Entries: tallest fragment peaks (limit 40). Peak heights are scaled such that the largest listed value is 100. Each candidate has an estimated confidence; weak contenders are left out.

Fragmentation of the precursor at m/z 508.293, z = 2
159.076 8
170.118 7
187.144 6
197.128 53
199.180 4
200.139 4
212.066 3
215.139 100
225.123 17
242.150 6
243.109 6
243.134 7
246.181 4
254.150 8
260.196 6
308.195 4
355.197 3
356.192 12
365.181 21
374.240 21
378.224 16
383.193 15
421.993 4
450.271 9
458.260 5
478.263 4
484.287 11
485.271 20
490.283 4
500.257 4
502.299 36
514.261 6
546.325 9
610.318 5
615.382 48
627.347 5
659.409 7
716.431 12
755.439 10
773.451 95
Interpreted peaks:
internal-GT	159.076
a2	215.139
b2-H2O	225.123
internal-IQ	242.150
internal-QN	243.109
b2	243.134
y2	260.196
y5++	308.195
internal-IQN	356.192
y3	374.240
y7-H2O++	378.224
b4-H2O	383.193
y4-H2O	484.287
y4-NH3	485.271
y4	502.299
y5	615.382
y6	716.431
y7-H2O	755.439
y7	773.451
Likeliest peptide: EIGTIQNIK (prob. 99%)
PTMs: none; Share of listed intensity explained: 72%; Cleavages seen: 6 of 8; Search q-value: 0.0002; Protein match: cysteine desulfurase (nifS2, O66947); Neutral mass: 1014.571 Da

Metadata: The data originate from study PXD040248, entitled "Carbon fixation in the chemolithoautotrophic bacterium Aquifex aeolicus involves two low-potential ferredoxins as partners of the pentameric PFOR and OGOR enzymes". This one is from Aquifex aeolicus. Conditions of this sample: strain: VF5; material: cells; medium: SME mineral medium with thiosulfate under H2/CO2; time: late exponential phase; extract: total protein extract (5% SDS), S-Trap digestion. The digestion used trypsin. The mass spectrometer used was Q Exactive, with HCD as the fragmentation method.